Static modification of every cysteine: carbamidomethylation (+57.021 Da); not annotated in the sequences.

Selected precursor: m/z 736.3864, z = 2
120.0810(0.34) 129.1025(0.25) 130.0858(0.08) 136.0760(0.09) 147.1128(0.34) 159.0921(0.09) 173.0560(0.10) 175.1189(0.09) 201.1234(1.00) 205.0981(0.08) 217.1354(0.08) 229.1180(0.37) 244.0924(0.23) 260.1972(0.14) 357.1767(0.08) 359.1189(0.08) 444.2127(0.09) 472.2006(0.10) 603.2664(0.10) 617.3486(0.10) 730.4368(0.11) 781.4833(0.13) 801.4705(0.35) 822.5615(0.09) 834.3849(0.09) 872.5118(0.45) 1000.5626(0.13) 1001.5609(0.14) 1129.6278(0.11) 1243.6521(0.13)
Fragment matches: 201.1234 is a2+, 872.5118 is y8+, 229.1180 is b2+, 801.4705 is y7+, 147.1128 is y1+, 129.1025 is y1-H2O+, 244.0924 is int(DGA), 260.1972 is y2+, 1001.5609 is y9+ isotope, 1243.6521 is y12+, 1000.5626 is y9+, 730.4368 is y6+, 472.2006 is b5+, 617.3486 is y5+, 173.0560 is int(DG), 357.1767 is int(LDGA), 130.0858 is y1-NH3+
Best candidate: DLDGAQAAIDEIIK
How sure: high
Molecular formula: C63H106N16O24
Intensity explained: 74%
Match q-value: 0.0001
Protein match: Ascorbate peroxidase (ApxS, B8C590)
Location: 8-21
Observed mass: 1470.758 Da
Stretches of unproven order: D1-L2, D3-A5, D10-I12

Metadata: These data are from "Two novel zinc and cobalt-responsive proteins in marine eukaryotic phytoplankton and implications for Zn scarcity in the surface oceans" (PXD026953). Sample conditions: organism: Thalassiosira pseudonana; strain: CCMP1335; material: whole cells; treatment: zinc added (no cobalt); time: log phase; medium: EDTA-buffered trace metal seawater medium. The enzyme used for digestion was trypsin. The instrument was Q Exactive.